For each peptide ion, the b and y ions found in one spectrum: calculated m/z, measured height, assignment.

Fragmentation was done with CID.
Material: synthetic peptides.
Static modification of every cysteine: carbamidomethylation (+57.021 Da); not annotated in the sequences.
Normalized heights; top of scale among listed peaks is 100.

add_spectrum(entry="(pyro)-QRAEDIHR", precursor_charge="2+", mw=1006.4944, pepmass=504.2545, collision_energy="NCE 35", peaks=[(175.119,19,"y1+"),(234.614,2,"b4++"),(268.140,12,"b2+"),(312.178,6,"y2+"),(339.178,2,"b3+"),(370.688,1,"y6++"),(417.199,3,"b7++"),(425.262,90,"y3+"),(468.220,10,"b4+"),(540.289,12,"y4+"),(583.247,100,"b5+"),(669.331,4,"y5+"),(696.331,12,"b6+"),(740.369,17,"y6+"),(833.390,29,"b7+")])

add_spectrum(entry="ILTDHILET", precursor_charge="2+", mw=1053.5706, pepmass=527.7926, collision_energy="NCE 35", peaks=[(227.175,32,"b2+"),(249.108,18,"y2+"),(328.223,3,"b3+"),(362.192,5,"y3+"),(403.742,3,"b7++"),(414.709,2,"y7++"),(443.250,5,"b4+"),(468.263,100,"b8++"),(471.251,2,"y8++"),(475.276,3,"y4+"),(580.309,7,"b5+"),(612.335,3,"y5+"),(693.393,20,"b6+"),(727.362,4,"y6+"),(806.477,96,"b7+"),(828.410,85,"y7+"),(935.520,98,"b8+"),(941.494,5,"y8+")])

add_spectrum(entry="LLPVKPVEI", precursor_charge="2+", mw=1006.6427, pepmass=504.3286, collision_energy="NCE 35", peaks=[(227.175,9,"b2+"),(391.245,100,"y7++"),(438.781,3,"b8++"),(781.482,24,"y7+"),(876.555,2,"b8+")])

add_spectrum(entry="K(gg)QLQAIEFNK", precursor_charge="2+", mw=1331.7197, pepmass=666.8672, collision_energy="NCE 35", peaks=[(261.156,37,"y2+"),(325.679,3,"y5++"),(342.195,3,"b5++"),(361.198,2,"y6++"),(371.204,30,"b2+"),(398.737,11,"b6++"),(408.224,70,"y3+"),(425.227,3,"y7++"),(463.259,12,"b7++"),(481.769,19,"y8++"),(484.288,48,"b3+"),(537.267,97,"y4+"),(545.798,16,"y9++"),(612.346,69,"b4+"),(650.351,72,"y5+"),(683.383,12,"b5+"),(721.388,59,"y6+"),(796.468,66,"b6+"),(849.446,36,"y7+"),(925.510,36,"b7+"),(962.531,100,"y8+"),(1072.579,45,"b8+"),(1090.589,22,"y9+"),(1186.621,34,"b9+")])